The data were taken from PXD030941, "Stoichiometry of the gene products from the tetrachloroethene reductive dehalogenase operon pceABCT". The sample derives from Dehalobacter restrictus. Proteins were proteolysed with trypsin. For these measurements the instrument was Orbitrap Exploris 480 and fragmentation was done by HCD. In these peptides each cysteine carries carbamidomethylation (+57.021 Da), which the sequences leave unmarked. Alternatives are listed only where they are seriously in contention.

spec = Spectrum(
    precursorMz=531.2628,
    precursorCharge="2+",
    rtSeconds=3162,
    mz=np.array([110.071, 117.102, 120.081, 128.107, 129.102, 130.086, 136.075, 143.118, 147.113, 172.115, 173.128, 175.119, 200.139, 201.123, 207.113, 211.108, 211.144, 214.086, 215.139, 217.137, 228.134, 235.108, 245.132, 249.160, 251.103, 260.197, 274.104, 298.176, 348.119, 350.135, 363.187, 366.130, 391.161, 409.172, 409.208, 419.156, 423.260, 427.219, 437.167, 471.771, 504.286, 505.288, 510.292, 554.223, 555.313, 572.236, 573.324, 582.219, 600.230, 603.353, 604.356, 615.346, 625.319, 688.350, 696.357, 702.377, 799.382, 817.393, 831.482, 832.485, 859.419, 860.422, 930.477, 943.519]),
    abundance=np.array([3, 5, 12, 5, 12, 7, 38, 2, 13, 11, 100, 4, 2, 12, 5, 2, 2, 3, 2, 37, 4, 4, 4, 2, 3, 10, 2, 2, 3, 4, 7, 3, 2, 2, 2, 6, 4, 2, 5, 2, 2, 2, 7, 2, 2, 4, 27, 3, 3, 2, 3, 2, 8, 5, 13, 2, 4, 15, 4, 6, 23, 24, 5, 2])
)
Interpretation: MIEDPLSEK, firm
Molecular formula: C45H76N10O17S; Monoisotopic mass: 1060.5111 Da; Precursor mass error: -0.0 ppm; Intensity explained: 27%; Bonds covered: 6 of 8; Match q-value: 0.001; Measured neutral mass: 1060.511 Da
Peak assignments: y1-H2O = 129.102, y1-NH3 = 130.086, y1 = 147.113, a2 = 217.137, b2 = 245.132, PLS internal = 298.176, y3 = 363.187, PLSE internal = 427.219, y5-H2O = 555.313, y5 = 573.324, y6 = 688.350, y7-H2O = 799.382, y7 = 817.393, y8 = 930.477
Looks chimeric with: SIYADSYLK/2 at m/z 530.27, with b2 = 201.123, y2 = 260.197, y3 = 423.260, y4 = 510.292, y5 = 625.319, y6 = 696.357, y7 = 859.419